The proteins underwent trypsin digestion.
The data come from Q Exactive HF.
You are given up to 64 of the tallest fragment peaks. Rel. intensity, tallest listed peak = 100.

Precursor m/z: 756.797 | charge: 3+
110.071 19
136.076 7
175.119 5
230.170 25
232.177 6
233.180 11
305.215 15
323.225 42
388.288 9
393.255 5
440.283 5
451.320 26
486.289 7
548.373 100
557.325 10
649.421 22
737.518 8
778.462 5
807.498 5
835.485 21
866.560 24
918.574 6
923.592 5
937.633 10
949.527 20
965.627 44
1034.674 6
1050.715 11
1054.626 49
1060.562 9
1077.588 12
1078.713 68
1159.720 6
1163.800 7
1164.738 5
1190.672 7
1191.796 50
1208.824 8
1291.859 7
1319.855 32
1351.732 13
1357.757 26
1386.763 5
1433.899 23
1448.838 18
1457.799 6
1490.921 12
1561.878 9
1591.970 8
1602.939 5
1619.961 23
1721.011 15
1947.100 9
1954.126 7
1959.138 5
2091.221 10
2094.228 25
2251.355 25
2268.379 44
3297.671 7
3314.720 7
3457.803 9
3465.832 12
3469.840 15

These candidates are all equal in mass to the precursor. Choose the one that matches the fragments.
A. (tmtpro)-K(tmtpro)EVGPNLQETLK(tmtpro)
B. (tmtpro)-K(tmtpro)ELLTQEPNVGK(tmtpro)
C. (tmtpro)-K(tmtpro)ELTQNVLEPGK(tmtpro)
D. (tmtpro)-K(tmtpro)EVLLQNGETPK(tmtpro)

Candidate D: (tmtpro)-K(tmtpro)EVLLQNGETPK(tmtpro). Looking at matched b and y ions, we get 4 for A, 3 for B, 3 for C and 18 for D.

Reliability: near certain
Ions assigned: 305.22 whole tag, 451.32 y(1), 548.37 y(2), 649.42 y(3), 737.52 b(1), 778.46 y(4), 835.49 y(5), 866.56 b(2), 937.63 a(3), 949.53 y(6), 965.63 b(3), 1050.72 a(4), 1060.56 y(7)-NH3, 1077.59 y(7), 1078.71 b(4), 1163.80 a(5), 1190.67 y(8), 1191.80 b(5), 1291.86 a(6), 1319.86 b(6), 1433.90 b(7), 1490.92 b(8), 1591.97 a(9), 1602.94 b(9)-NH3, 1619.96 b(9), 1721.01 b(10), 2268.38 precursor